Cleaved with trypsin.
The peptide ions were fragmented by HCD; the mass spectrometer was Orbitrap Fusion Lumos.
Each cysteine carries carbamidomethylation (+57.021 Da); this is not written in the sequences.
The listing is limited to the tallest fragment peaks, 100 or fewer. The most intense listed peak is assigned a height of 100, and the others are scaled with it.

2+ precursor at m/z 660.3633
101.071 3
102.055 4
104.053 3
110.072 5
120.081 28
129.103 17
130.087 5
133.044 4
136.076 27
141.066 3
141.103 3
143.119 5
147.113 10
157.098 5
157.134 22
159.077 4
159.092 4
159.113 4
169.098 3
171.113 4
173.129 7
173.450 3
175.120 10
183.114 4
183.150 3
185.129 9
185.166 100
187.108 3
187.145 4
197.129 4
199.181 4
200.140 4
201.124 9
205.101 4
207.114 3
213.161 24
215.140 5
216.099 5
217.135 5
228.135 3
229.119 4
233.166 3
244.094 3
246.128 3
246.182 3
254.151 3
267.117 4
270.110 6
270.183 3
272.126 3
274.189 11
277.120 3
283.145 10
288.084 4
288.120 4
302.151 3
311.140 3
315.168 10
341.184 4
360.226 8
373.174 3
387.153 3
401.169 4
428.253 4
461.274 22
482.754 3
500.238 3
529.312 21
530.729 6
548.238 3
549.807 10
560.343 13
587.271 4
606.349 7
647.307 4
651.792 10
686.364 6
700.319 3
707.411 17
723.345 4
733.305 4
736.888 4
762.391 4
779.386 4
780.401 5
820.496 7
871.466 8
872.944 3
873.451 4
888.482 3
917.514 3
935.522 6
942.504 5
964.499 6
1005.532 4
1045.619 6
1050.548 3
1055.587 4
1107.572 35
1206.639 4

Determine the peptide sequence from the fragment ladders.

The precursor appears at m/z 660.3633 with charge 2+; its neutral mass is 1318.712 Da.

The y ions, taken from the C-terminus, build up from water plus a proton (19.018):
y1 147.113: +128.095 = K
y2 246.182: +99.069 = V
y3 360.226: +114.044 = N
y4 461.274: +101.048 = T
y5 560.343: +99.069 = V
y6 707.411: +147.068 = F
y7 820.496: +113.085 = L/I
y8 935.522: +115.026 = D
y9 1050.548: +115.026 = D
y10 1107.572: +57.024 = G
y11 1206.639: +99.067 = V
Between the last y ion and the whole peptide (MH+): 113.08 = L/I

b ladder from the N-terminus, baseline proton = 1.007:
b2 213.161: +212.154 = a gap, perhaps L/I + V
b3 270.183: +57.022 = G
b5 500.238: +230.055 = maybe D + D

Peptide: LVGDDLFVTNVK | calculated mass: 1318.713 Da. The ladders do not distinguish L from I.

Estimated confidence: 0.99
Peaks accounted for: immonium F (120.081), y1-H2O (129.103), y1-NH3 (130.087), y1 (147.113), internal VG (157.098), internal VT-CO (173.129), internal VT-H2O (183.114), a2 (185.166), internal VT (201.124), b2 (213.161), internal TN (216.099), internal DL (229.119), y2 (246.182), b3 (270.183), internal VGD (272.126), internal GDD (288.084), internal VTN (315.168), y3 (360.226), internal VGDD (387.153), internal GDDL (401.169), y4 (461.274), b5 (500.238), y5 (560.343), y6 (707.411), y7 (820.496), y8-H2O (917.514), y8 (935.522), b9-H2O (942.504), y9 (1050.548), y10 (1107.572), y11 (1206.639)